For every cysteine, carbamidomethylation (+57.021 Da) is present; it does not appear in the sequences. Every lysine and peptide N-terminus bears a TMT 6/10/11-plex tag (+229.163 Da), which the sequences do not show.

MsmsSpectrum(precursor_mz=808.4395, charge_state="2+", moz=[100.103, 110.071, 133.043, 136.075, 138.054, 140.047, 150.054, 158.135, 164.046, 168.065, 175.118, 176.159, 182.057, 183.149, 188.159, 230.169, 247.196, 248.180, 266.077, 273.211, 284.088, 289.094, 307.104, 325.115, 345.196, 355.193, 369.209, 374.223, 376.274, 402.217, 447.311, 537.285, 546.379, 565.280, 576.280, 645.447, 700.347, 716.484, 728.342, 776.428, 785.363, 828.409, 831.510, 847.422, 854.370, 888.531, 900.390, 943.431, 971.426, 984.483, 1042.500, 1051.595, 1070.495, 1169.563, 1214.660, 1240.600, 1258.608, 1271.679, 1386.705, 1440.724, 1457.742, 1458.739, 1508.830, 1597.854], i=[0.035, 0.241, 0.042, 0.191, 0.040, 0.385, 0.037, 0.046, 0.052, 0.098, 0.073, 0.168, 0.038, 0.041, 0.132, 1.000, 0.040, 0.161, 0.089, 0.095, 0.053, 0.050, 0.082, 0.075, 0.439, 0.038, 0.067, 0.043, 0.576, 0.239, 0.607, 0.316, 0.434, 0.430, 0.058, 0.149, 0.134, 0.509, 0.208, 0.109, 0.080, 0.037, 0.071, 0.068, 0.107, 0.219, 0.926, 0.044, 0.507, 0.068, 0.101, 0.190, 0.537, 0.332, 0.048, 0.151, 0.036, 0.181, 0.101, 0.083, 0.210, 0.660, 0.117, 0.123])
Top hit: DGYYGDAVVAK [99%]
Mods: only the fixed ones
Formula: C68[13C]8H116N14[15N]2O22
Theoretical neutral mass: 1614.8659 Da
Precursor error: -0.9 ppm
Source protein: Laminin EGF-like domain-containing protein (NEMVEDRAFT_v1g111045, A7SAG7)
Residues: 151-161
Measured neutral mass: 1614.864 Da
Fragment assignments:
| m/z | ion |
|---|---|
| 136.08 | Imm-Y |
| 230.17 | cleaved tag |
| 345.20 | b1 |
| 374.22 | a2 |
| 376.27 | y1 |
| 402.22 | b2 |
| 447.31 | y2 |
| 537.29 | a3 |
| 546.38 | y3 |
| 565.28 | b3 |
| 645.45 | y4 |
| 700.35 | a4 |
| 716.48 | y5 |
| 728.34 | b4 |
| 785.36 | b5 |
| 831.51 | y6 |
| 888.53 | y7 |
| 900.39 | b6 |
| 943.43 | a7 |
| 971.43 | b7 |
| 1042.50 | a8 |
| 1051.60 | y8 |
| 1070.50 | b8 |
| 1169.56 | b9 |
| 1214.66 | y9 |
| 1240.60 | b10 |
| 1271.68 | y10 |

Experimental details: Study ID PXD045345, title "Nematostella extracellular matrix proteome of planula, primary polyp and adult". Source organism: Nematostella vectensis. Sample conditions: material: decellularized mesoglea (extracellular matrix). The proteins were cleaved with trypsin. What were the spectra measured on? Q Exactive.